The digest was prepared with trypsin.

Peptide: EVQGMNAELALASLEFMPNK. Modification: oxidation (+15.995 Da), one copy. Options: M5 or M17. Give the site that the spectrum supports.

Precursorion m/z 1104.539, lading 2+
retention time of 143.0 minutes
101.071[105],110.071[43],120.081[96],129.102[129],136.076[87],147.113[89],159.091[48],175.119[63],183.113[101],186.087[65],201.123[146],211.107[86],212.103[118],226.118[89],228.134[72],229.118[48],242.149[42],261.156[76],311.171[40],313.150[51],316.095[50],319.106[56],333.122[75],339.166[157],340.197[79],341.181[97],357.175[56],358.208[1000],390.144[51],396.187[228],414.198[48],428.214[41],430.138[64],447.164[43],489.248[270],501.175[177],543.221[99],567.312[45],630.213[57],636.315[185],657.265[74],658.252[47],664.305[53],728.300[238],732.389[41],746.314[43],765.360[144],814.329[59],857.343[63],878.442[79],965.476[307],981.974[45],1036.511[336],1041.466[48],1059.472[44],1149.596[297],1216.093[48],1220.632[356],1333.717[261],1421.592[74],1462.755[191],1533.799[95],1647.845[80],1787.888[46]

The site of modification is M5; the peptide is EVQGM[Oxidation]NAELALASLEFMPNK. M5 accounts for y8 at 965.476, y9 at 1036.511 and y11 at 1220.632, which M17 cannot do.

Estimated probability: 99%
Peak annotations: 358.208: y3; 1220.632: y11; 1036.511: y9; 965.476: y8; 1149.596: y10; 489.248: y4; 1333.717: y12; 728.300: b7-H2O; 396.187: b4-H2O; 1462.755: y13; 636.315: y5; 339.166: b3-H2O; 201.123: a2; 765.360: y6; 129.102: y1-H2O; 212.103: int PN; 101.071: imm. Q; 543.221: b5-H2O; 341.181: y3-NH3; 120.081: imm. F; 1533.799: y14; 147.113: y1; 211.107: b2-H2O; 1647.845: y15; 340.197: y3-H2O; 878.442: y7; 261.156: y2; 333.122: int QGM[Oxidation]; 657.265: b6-H2O; 228.134: int VQ; 186.087: int QG; 857.343: b8-H2O; 319.106: int GM[Oxidation]N; 357.175: b3; 390.144: int GM[Oxidation]NA; 229.118: b2; 414.198: b4; 1041.466: b10-H2O; 658.252: b6-NH3; 1787.888: y17-CH4SO; 981.974: y18-NH3^2; 1059.472: b10; 746.314: b7; 447.164: int QGM[Oxidation]N; 428.214: int NAEL